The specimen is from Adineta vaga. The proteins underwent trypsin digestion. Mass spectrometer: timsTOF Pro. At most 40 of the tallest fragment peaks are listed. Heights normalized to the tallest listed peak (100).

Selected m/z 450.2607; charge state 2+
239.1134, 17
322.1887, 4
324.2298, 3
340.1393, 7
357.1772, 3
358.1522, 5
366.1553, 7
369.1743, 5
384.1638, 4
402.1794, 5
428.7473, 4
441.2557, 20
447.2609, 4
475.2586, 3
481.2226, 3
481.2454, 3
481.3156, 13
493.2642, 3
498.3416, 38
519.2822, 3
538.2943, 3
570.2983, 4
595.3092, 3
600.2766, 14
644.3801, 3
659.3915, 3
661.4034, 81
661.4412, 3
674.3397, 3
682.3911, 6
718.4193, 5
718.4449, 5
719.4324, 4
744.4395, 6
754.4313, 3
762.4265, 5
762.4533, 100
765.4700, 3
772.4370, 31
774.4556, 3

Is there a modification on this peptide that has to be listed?
No.

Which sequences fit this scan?
HTYPLIR, 0.90

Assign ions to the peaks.
b2 at 239.11; int(PLI) at 324.23; b3-H2O at 384.16; b3 at 402.18; precursor-H2O^2+ at 441.26; int(TYPL) at 475.26; b4-H2O at 481.22; y4-NH3 at 481.32; y4 at 498.34; y5-NH3 at 644.38; y5 at 661.40; y6-H2O at 744.44; y6 at 762.45